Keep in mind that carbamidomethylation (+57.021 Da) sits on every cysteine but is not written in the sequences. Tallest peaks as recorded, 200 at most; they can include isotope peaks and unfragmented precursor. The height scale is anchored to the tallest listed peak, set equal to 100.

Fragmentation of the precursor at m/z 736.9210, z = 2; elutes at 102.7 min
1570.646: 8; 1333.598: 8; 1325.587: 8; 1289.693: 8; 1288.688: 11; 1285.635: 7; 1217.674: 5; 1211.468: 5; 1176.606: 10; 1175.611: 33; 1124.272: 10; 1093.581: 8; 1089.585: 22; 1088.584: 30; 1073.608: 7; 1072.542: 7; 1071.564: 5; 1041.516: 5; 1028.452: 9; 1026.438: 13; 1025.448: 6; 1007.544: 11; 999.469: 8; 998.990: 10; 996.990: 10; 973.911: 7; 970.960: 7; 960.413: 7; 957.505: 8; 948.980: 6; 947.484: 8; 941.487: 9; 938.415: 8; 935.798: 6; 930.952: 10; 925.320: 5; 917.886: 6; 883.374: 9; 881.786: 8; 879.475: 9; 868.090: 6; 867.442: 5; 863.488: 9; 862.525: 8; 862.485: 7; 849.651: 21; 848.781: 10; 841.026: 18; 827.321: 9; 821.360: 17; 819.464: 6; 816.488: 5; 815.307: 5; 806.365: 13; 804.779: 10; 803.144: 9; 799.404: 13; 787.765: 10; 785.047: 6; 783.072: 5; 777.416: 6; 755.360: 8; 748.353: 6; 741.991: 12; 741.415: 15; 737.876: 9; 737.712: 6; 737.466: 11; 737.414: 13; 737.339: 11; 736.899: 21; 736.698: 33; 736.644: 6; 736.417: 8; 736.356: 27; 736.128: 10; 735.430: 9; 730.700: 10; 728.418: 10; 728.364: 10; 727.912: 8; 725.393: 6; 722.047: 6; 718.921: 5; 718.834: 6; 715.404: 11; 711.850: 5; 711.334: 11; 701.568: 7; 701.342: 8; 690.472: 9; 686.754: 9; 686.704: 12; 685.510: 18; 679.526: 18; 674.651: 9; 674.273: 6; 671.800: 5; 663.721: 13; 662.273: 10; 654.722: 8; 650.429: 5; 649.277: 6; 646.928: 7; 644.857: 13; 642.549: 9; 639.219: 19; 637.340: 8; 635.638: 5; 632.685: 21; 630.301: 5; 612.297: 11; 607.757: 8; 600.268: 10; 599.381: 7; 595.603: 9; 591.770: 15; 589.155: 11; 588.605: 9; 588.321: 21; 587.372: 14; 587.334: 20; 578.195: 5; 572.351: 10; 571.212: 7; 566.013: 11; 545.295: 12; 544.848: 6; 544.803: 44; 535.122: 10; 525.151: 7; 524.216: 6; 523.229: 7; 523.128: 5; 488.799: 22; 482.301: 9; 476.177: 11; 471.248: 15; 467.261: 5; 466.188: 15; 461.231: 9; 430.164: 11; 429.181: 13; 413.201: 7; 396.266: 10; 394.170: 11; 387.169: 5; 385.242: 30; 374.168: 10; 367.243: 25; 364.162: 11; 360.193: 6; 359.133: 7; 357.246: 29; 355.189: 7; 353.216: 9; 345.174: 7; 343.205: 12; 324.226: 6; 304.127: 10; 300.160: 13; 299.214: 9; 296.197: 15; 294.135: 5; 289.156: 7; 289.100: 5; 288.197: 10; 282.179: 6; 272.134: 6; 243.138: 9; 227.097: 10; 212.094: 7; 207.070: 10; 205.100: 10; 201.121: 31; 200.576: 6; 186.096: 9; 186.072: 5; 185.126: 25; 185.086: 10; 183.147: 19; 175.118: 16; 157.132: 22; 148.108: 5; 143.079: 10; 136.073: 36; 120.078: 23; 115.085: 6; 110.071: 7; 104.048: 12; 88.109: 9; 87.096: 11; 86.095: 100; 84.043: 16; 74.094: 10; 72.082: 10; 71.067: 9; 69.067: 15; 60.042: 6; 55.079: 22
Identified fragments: 175.118 y1 +R, 288.197 y2 +L, 587.372 y4 +WI, 862.485 y6 +QF, 1088.584 y8 +PE, 544.803 y8^2, 1175.611 y9 +S, 588.321 y9^2, 1288.688 y10 +L, 644.857 y10^2, 185.126 b2 +AI, 385.242 b4 +LS, 482.301 b5 +P, 1072.542 b9, 1071.564 y8-17, 157.132 a2, 357.246 a4, 727.912 precursor-18^2, 84.043 immonium E-18, 86.095 immonium L/I, 120.078 immonium F, 728.418 precursor-18^2 M+1, 1089.585 y8 M+1, 1176.606 y9 M+1, 1289.693 y10 M+1
What it could be:
#1 AILSPEQFWILR (prob. 98%)
Bond coverage: 9 of 11
Protein match: Peptide-methionine (R)-S-oxide reductase (L484_011296, W9SGP3)
Residues: 18-29
Stretches of unproven order: A1-I2, Q7-F8

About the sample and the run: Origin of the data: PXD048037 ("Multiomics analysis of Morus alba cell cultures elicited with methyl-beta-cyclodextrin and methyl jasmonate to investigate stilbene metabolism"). Material from Morus alba was analysed. Sample conditions: material: suspension culture cells; extract: total protein, phenol extraction, tryptic digest. Peptides were produced with trypsin as the protease. The spectra come from 6550 iFunnel Q-TOF LC/MS, and fragmentation was by CID.